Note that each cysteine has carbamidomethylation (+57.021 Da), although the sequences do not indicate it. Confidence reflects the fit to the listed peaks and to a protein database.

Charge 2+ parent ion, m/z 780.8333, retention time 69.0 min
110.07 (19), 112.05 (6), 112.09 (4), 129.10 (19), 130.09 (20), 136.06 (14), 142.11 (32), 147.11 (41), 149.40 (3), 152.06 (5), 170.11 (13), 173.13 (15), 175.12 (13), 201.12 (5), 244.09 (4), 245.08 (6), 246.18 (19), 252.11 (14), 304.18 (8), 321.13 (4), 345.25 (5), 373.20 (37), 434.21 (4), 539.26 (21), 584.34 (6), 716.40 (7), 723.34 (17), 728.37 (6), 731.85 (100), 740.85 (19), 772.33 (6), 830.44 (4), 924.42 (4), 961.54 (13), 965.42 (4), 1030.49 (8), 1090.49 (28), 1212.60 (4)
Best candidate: RFS(+79.97)PGANPDYSNR [highly likely, 90%]
PTMs: phosphorylation on S3; Formula: C63H94N21O24P; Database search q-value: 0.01; Taxon: Caenorhabditis elegans; Measured neutral mass: 1559.652 Da
Peak assignments: {"precursor-98^2": 731.85, "b3-98": 373.20, "y10": 1090.49, "y4": 539.26, "y1": 175.12, "b2": 304.18, "precursor-17^2": 772.33, "b9-98": 924.42, "R-17 immonium": 112.09}

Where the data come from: The sample comes from Caenorhabditis elegans. Experimental condition: material: whole animals, neuronal proteins labelled by TurboID; genotype: pkc-1(nj3) loss of function; pan-neuronal TurboID; time: young adult; extract: streptavidin-enriched proteins, phosphopeptides. Cleaved with trypsin. How were the spectra acquired? On Q Exactive HF, using HCD.